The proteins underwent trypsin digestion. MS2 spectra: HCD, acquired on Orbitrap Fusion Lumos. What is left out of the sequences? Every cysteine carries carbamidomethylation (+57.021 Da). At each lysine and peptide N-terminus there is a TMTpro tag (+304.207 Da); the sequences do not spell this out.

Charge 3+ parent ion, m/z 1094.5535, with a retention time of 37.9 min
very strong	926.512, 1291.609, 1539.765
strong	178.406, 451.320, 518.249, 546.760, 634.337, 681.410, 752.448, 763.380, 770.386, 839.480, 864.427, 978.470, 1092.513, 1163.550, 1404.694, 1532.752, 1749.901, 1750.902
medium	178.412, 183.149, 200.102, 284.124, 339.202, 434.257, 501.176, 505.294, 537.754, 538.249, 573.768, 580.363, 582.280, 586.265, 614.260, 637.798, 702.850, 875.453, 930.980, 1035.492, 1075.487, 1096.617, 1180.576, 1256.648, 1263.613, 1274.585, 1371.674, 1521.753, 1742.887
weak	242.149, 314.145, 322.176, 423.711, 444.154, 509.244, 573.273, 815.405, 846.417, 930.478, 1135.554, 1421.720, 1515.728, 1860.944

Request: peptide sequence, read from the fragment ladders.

At charge 3+, a precursor m/z of 1094.5535 gives a neutral mass of 3280.639 Da.

The y series goes from the C-terminus, and its starting value is water plus a proton (19.018):
y1 451.320: +432.302 = K(+304.21)
y2 580.363: +129.043 = E
y3 681.410: +101.047 = T
y4 752.448: +71.038 = A
y5 839.480: +87.032 = S
y6 926.512: +87.032 = S
y8 1096.617: +170.105 = a gap consistent with A + V, or G + L/I
y9 1256.648: +160.031 = C(+57.02)
y10 1371.674: +115.026 = D
y12 1539.765: +168.091 = a gap consistent with A + P
y14 1749.901: +210.136 = a gap consistent with L/I + P
The whole peptide (MH+) lies 1531.74 above the last y ion, matching a gap, left open

b-ion ladder, read starting at the N-terminus, from a single proton (1.007):
b1 434.257: +433.250 = E with the terminal +304.21
b2 505.294: +71.037 = A
b3 634.337: +129.043 = E
b4 763.380: +129.043 = E
b5 864.427: +101.047 = T
b6 978.470: +114.043 = N
b7 1035.492: +57.022 = G
b8 1092.513: +57.021 = G
b9 1163.550: +71.037 = A
b10 1291.609: +128.059 = Q
b11 1404.694: +113.085 = L/I
b12 1532.752: +128.058 = Q
b14 1742.887: +210.135 = a gap consistent with L/I + P

So far the sequence reads EAEETNGGAQLQ<gap 210.135><gap 168.091>DC<gap 170.105>SSATEK, with masses in place of the unread parts. Any L could be I.

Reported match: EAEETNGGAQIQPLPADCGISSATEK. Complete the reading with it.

PL accounts for the 210.135 gap (calc. 210.137).
PA accounts for the 168.091 gap (calc. 168.090).
GI accounts for the 170.105 gap (calc. 170.106).
The whole peptide comes to 3280.638 Da, against 3280.639 measured.

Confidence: 0.99
Peaks accounted for:
mz,ion
200.102,AQ internal
242.149,QI internal
284.124,PAD internal
314.145,GGAQ internal
339.202,IQP internal
434.257,b1
444.154,PADC internal
451.320,y1
501.176,PADCG internal
505.294,b2
580.363,y2
614.260,PADCGI internal
634.337,b3
681.410,y3
752.448,y4
763.380,b4
770.386,y12++
839.480,y5
846.417,b5-H2O
864.427,b5
875.453,y14++
926.512,y6
930.478,y15-H2O++
930.980,y15-H2O++ 13C
978.470,b6
1035.492,b7
1075.487,b8-NH3
1092.513,b8
1096.617,y8
1135.554,a9
1163.550,b9
1256.648,y9
1263.613,a10
1274.585,b10-NH3
1291.609,b10
1371.674,y10
1404.694,b11
1515.728,b12-NH3
1521.753,y12-H2O
1532.752,b12
1539.765,y12
1742.887,b14
1749.901,y14
1750.902,y14 13C
1860.944,y15-NH3